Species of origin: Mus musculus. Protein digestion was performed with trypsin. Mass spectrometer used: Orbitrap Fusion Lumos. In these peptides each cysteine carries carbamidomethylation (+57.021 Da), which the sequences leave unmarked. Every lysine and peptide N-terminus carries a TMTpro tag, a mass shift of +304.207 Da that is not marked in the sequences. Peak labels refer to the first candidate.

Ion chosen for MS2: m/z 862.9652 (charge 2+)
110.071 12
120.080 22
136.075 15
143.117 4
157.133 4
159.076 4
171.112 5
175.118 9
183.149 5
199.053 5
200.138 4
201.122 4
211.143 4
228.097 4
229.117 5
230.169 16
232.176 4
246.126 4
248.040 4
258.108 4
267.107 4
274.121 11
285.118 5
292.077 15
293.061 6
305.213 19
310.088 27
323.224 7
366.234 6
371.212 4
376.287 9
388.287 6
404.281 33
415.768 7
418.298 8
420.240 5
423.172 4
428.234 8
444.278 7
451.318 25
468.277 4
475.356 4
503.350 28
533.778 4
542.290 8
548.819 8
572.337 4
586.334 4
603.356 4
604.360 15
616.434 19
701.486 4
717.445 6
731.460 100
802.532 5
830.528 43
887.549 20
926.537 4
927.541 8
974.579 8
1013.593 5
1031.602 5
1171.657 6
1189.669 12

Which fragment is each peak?
y2 310.09, y3 423.17, b1 404.28, b2 503.35, b3 616.43, b4 731.46, b5 830.53, b6 887.55, b7 974.58, b8 1031.60, b10 1189.67, y2-H2O 292.08, b8-H2O 1013.59, b10-H2O 1171.66, a1 376.29, a2 475.36, a5 802.53, int GI-CO 143.12, int GT 159.08, int GI 171.11, int LD-CO 201.12, int LD 229.12, int LC-CO 246.13, int LC 274.12, cleaved tag 305.21

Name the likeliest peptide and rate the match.
1. VVLDVGSGTGILCM 99%

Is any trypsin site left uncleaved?
Zero missed sites.

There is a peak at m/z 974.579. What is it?
The peak at m/z 974.579 is assigned to b7, which represents the first 7 residues (VVLDVGS), charge 1+.

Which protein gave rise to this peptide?
Protein arginine N-methyltransferase 1 (Prmt1, Q9JIF0), residues 91 to 104.